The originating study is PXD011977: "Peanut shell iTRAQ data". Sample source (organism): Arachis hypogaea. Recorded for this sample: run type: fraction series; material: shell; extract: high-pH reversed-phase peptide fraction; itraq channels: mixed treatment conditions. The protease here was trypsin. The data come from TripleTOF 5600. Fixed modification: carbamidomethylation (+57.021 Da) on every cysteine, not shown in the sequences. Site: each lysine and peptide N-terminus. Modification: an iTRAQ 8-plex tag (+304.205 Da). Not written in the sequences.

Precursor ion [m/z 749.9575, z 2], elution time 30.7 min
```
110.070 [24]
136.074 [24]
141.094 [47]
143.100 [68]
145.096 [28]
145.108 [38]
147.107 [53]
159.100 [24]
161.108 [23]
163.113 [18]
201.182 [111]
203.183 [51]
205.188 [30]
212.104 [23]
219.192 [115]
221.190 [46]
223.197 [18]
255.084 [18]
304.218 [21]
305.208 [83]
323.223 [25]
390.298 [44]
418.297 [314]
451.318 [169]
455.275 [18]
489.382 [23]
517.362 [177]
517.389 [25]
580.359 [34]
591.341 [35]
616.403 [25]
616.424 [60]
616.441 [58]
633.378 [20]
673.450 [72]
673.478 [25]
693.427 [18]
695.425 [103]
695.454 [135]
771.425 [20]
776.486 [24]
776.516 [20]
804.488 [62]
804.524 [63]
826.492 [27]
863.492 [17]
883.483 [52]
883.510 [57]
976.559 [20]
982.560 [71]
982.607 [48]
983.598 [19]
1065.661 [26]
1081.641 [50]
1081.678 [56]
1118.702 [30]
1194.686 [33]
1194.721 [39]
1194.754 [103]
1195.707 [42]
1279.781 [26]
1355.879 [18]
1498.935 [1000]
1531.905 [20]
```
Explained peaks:
390.298,a1
418.297,b1
451.318,y1
517.362,b2
616.441,b3
673.450,b4
804.488,b5
826.492,y4
883.510,y5
982.560,y6
1081.641,y7
1498.935,parent
Proposed peptide: LVVGMPFK
Posterior probability: 99%
Calculated monoisotopic mass: 1497.9203 Da; Precursor mass error: -13.2 ppm; Cleavages seen: 6 of 7; Precursor neutral mass: 1497.900 Da; Residues whose order the peaks leave open: P6-F7